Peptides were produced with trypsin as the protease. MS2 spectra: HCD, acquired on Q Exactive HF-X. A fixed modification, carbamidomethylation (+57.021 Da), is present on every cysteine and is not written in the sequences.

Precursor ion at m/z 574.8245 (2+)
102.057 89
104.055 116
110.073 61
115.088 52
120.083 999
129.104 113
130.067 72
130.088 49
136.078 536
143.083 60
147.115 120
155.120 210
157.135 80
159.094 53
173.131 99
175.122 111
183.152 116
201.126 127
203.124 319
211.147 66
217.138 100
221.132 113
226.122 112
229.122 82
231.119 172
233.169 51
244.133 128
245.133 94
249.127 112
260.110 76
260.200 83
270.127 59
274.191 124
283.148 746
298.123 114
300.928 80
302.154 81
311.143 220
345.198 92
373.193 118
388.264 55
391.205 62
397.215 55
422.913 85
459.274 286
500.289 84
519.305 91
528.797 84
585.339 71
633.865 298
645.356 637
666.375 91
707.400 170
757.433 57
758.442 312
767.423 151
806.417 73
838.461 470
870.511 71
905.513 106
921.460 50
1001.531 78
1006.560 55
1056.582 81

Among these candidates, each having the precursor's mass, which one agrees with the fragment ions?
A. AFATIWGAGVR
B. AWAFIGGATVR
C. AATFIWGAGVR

Option C. Per candidate, the matched b and y ions number 6 for A, 2 for B and 10 for C.

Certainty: 0.99
Fragment assignments: 115.088: a(2); 120.083: imm F; 143.083: b(2); 159.094: imm W; 175.122: y(1); 226.122: b(3)-18; 244.133: b(3); 274.191: y(2); 373.193: b(4)-18; 391.205: b(4); 459.274: y(5); 645.356: y(6); 758.442: y(7); 905.513: y(8); 1006.560: y(9)
Looks chimeric with: FYATFMQIK, charge 2, m/z 574.80; its peaks: 147.115: y(1); 260.200: y(2); 311.143: b(2); 519.305: y(4); 666.375: y(5); 767.423: y(6); 838.461: y(7); 1001.531: y(8)